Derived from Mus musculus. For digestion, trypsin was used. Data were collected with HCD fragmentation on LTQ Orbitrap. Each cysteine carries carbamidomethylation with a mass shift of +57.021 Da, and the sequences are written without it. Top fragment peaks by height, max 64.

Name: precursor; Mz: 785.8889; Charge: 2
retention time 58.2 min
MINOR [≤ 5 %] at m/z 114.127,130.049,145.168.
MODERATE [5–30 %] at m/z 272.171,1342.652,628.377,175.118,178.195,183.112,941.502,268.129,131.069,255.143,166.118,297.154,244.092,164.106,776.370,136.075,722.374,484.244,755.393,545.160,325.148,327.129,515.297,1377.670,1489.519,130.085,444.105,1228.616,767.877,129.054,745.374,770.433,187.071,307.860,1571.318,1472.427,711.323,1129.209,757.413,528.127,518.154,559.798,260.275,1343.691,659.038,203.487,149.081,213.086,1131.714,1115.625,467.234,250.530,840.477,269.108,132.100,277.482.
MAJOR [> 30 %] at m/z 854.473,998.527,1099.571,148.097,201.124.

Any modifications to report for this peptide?
No, there is none to report.

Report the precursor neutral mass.
Using (m/z − 1.00728) × 2, the mass is 1569.763 Da.

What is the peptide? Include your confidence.
EVGGETGSPELSGVPR
Confidence in the match: 99%
Alternatives: none found

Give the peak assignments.
854.473	y8
998.527	y10
1099.571	y11
201.124	a2
272.171	y2
1342.652	y14
628.377	y6
175.118	y1
941.502	y9
268.129	b3-H2O
255.143	y2-NH3
244.092	int. GGE
325.148	b4-H2O
515.297	y5
1228.616	y12
187.071	int. GE
757.413	y7

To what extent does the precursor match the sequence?
The calculated m/z is 785.8890, so the error is -0.1 ppm.

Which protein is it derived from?
Brevican core protein (Bcan, Q61361), residues 539 to 554.